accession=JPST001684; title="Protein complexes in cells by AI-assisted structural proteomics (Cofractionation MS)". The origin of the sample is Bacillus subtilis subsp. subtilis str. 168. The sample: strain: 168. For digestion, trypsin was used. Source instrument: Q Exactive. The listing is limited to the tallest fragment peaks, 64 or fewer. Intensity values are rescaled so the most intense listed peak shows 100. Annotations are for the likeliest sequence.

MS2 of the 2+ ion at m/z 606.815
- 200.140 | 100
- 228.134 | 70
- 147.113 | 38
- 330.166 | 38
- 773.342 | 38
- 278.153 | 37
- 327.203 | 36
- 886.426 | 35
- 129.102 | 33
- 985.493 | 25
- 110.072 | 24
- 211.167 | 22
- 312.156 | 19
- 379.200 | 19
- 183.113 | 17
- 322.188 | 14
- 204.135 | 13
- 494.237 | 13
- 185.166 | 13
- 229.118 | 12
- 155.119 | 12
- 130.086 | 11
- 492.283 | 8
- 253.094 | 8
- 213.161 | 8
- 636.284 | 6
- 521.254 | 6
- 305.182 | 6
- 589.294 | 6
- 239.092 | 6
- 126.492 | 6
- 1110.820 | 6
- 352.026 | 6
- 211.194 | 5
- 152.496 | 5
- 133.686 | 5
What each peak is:
147.11	y1 +K
204.14	y2 +G
305.18	y3 +T
521.25	y5 +SE
636.28	y6 +D
773.34	y7 +H
886.43	y8 +L
985.49	y9 +V
228.13	b2 +NL
327.20	b3 +V
129.10	y1-H2O
130.09	y1-NH3
200.14	a2
185.17	internal LV-CO
213.16	internal LV
253.09	internal HD
110.07	imm H
Candidates, best first: {"NLVLHDSETGK": "99%"}
Mods: none
Explained intensity: 65%
From protein: 2-oxoglutarate dehydrogenase E1 component (odhA, P23129)
Residues: 631-641
Neutral mass: 1211.615 Da